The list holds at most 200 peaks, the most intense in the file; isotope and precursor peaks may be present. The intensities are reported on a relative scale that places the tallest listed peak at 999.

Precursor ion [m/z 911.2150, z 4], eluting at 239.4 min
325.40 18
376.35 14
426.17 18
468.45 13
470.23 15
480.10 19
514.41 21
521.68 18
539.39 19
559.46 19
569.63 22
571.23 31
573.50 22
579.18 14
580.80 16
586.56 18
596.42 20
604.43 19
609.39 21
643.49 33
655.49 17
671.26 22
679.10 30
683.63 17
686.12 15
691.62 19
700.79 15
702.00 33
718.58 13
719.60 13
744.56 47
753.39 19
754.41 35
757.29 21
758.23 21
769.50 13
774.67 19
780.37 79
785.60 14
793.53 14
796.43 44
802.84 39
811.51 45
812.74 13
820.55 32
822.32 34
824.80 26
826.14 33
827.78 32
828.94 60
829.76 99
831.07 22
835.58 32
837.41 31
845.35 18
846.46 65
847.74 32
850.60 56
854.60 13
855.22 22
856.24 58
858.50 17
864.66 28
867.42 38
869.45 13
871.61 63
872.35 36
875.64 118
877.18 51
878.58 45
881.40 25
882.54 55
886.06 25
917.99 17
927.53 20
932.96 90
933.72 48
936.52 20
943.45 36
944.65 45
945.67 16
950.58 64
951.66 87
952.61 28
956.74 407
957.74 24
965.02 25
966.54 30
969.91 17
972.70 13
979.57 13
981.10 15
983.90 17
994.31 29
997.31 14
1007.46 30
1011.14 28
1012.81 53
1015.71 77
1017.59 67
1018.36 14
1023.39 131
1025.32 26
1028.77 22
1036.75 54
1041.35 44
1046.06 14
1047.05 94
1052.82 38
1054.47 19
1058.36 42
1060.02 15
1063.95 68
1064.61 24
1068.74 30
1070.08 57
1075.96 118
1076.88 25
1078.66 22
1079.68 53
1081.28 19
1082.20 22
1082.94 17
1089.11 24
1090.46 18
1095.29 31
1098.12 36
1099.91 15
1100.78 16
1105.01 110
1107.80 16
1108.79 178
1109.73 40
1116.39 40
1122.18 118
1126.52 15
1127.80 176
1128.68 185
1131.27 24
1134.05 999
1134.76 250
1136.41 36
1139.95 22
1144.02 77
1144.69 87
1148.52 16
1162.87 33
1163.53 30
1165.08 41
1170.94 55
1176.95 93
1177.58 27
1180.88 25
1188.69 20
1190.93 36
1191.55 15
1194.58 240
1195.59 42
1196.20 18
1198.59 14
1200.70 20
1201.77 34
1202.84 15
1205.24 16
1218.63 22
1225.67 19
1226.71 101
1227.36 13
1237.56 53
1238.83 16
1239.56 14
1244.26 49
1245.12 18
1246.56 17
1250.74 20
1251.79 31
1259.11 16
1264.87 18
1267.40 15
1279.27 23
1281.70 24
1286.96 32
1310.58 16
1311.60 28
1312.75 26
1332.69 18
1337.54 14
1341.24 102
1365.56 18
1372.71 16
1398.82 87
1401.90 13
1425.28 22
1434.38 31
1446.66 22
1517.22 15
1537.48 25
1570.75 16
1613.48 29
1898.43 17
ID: IESSSASLAN(deam)GHTLDLNC(cam)LVASQAPHTITWYKR
Confidence: 70%
Next best: IESSSASLANGHTLDLNC(cam)LVASQAPHTITWYKR with an M+1 precursor (10%); IESSSASLANGHTLDLN(deam)C(cam)LVASQAPHTITWYKR (5%); IESSSASLANGHTLDLNC(cam)LVASQ(deam)APHTITWYKR (5%)
From protein: Basement membrane-specific heparan sulfate proteoglycan core protein (HSPG2, P98160) | Location: 2538-2570 | Organism: Homo sapiens
Matched peaks for the first candidate:
m/z 829.76: y14²⁺ or y21³⁺
m/z 846.46: b9
m/z 875.64: y22³⁺
m/z 932.96: y24³⁺
m/z 936.52: b18²⁺
m/z 943.45: b10-H2O
m/z 956.74: y25³⁺
m/z 1023.39: y17²⁺ or y27³⁺
m/z 1047.05: y28³⁺
m/z 1075.96: y29³⁺
m/z 1079.68: y18²⁺
m/z 1105.01: y30³⁺
m/z 1134.05: y31³⁺
m/z 1201.77: y9
m/z 1202.84: y9 13C
m/z 1244.26: y21²⁺
m/z 1341.24: y23²⁺
m/z 1398.82: y24²⁺
m/z 1434.38: y25²⁺
m/z 1613.48: y29²⁺

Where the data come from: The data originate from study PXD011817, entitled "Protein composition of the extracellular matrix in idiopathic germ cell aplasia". Species: Homo sapiens. Proteolysis: trypsin. Acquisition instrument: LTQ Orbitrap. Low-resolution MS/MS; allow 0.5 m/z on fragment masses.